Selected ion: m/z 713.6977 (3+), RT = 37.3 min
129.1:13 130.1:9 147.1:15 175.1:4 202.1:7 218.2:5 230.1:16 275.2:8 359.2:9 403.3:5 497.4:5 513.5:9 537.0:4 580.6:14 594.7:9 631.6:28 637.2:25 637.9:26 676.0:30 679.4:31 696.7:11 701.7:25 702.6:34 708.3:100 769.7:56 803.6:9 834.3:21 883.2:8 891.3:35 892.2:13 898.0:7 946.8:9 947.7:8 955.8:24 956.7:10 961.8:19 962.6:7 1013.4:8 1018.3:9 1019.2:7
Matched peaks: 147.1 (y1 +K) | 218.2 (y2 +A) | 275.2 (y3 +G) | 403.3 (y5 +GA) | 702.6 (y8 +VSL) | 803.6 (y9 +T) | 537.0 (y11++ +LR) | 580.6 (y12++ +S) | 637.2 (y13++ +L) | 769.7 (y15++ +HQ) | 834.3 (y16++ +E) | 891.3 (y17++ +N) | 594.7 (y17+++) | 955.8 (y18++ +E) | 1013.4 (y19++ +D) | 676.0 (y19+++) | 230.1 (b2 +ND) | 359.2 (b3 +E) | 961.8 (b18++) | 129.1 (y1-H2O) | 946.8 (y18-H2O++)
Best match: NDENEHQLSLRTVSLGAGAK, 0.99
Modified residues: none
Theoretical neutral mass: 2138.0716 Da
Share of listed intensity explained: 53%
Precursor neutral mass: 2138.071 Da
Specificity: one end was not made by the enzyme
Order taken from the database: H6-Q7, L10-R11, V13-L15, G16-A17

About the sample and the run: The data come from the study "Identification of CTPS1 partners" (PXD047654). Sample: Homo sapiens. The sample: strain: HEK293T; material: cells; extract: GFP-Trap immunoprecipitate, on-bead tryptic digest. The proteins had been digested by trypsin. Acquisition: HCD on Orbitrap Fusion. Expect fragment mass errors of up to 0.5 m/z.